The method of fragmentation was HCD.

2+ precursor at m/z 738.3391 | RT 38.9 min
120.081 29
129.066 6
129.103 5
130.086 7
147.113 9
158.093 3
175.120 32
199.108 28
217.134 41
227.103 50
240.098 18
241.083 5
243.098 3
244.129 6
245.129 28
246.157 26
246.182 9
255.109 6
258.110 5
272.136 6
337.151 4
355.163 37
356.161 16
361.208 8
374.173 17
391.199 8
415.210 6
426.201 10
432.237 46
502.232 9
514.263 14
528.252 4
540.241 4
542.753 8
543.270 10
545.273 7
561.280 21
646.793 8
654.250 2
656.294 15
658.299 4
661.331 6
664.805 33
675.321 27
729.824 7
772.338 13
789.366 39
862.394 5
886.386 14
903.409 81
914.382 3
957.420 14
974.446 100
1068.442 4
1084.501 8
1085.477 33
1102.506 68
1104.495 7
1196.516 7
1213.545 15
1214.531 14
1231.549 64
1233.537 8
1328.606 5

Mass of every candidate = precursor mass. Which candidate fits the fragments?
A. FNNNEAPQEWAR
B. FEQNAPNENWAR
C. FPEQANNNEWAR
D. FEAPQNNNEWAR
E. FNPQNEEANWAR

Final answer: C, FPEQANNNEWAR.

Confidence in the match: 0.99
Assigned peaks: 974.446 -> y8; 903.409 -> y7; 1102.506 -> y9; 1231.549 -> y10; 227.103 -> int(PE); 432.237 -> y3; 217.134 -> a2; 789.366 -> y6; 355.163 -> int(PEQ); 664.805 -> y11^2; 1085.477 -> y9-17; 175.120 -> y1; 120.081 -> immonium F; 245.129 -> b2; 199.108 -> int(PE-28); 675.321 -> y5; 246.157 -> y2; 561.280 -> y4; 240.098 -> int(EQ-18); 374.173 -> b3; 356.161 -> b3-18; 656.294 -> y11-17^2; 1213.545 -> y10-18; 957.420 -> y8-17; 886.386 -> y7-17; 1214.531 -> y10-17; 772.338 -> y6-17; 543.270 -> y4-18; 426.201 -> int(PEQA); 502.232 -> b4; 1084.501 -> y9-18; 542.753 -> y9-18^2; 729.824 -> parent-17^2; 415.210 -> y3-17; 258.110 -> int(EQ); 1328.606 -> y11; 658.299 -> y5-17; 540.241 -> int(PEQAN); 337.151 -> int(PEQ-18); 158.093 -> y1-17